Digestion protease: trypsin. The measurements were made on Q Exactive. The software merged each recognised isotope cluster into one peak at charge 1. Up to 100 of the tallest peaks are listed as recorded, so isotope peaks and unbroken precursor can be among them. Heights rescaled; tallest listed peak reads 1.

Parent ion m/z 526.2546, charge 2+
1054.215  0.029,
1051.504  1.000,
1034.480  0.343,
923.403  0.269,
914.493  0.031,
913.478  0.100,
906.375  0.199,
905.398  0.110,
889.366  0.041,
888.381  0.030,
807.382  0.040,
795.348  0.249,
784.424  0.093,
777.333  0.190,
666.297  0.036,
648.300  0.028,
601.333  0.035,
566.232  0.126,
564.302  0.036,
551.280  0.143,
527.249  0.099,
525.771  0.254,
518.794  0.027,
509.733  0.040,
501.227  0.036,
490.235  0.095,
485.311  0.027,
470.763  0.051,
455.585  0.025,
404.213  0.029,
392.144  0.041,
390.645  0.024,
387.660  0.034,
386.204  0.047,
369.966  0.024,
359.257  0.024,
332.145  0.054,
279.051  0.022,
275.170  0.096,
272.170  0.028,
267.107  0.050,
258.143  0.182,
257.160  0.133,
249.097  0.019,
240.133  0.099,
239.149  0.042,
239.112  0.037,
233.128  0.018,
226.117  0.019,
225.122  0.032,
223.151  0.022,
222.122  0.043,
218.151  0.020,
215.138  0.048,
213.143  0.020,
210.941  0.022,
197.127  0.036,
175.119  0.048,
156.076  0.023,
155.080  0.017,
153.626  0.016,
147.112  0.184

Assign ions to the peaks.
y1 +K	147.112
y2 +Q	275.170
y3 +E	404.213
y4 +F	551.280
y5 +D	666.297
y6 +E	795.348
y7 +Q	923.403
b2 +KQ	257.160
b3 +E	386.204
b4 +D	501.227
b5 +F	648.300
b6 +E	777.333
b7 +Q	905.398
y2-NH3	258.143
y7-NH3	906.375
b2-H2O	239.149
b2-NH3	240.133
b7-NH3	888.381
prec	1051.504
int. EDF	392.144

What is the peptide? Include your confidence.
KQEDFEQK (confidence 0.99)

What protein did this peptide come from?
Protein KRI1 homolog (KRI1, Q8N9T8), residues 290 to 297.

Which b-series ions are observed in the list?
b2, b3, b4, b5, b6 and b7.

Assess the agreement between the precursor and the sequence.
Expected m/z 526.2564; deviation -3.4 ppm.